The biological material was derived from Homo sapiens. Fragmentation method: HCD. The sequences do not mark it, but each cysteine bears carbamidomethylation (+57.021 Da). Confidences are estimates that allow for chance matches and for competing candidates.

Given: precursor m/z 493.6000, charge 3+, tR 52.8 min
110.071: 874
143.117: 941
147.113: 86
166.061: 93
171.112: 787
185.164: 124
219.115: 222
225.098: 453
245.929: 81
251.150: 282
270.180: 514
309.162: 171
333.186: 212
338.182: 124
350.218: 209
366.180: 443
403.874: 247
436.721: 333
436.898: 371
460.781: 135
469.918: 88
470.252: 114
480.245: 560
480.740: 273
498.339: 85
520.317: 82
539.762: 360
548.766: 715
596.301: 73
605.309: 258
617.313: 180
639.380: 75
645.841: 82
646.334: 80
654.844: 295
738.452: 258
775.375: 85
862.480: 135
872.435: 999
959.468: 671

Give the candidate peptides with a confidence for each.
AVVLHSPSAHFTGR [0.99]

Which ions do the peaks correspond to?
333.186 y_3, 617.313 y_5, 309.162 y_5^2, 775.375 y_7, 872.435 y_8, 436.721 y_8^2, 959.468 y_9, 548.766 y_10^2, 605.309 y_11^2, 403.874 y_11^3, 654.844 y_12^2, 436.898 y_12^3, 469.918 y_13^3, 171.112 b_2, 270.180 b_3, 520.317 b_5, 862.480 b_9, 539.762 y_10-H2O^2, 596.301 y_11-H2O^2, 645.841 y_12-H2O^2, 646.334 y_12-NH3^2, 143.117 a_2, 225.098 HS internal, 251.150 LH internal, 338.182 LHS internal, 350.218 VLH internal, 110.071 immonium H, 470.252 y_13^3+i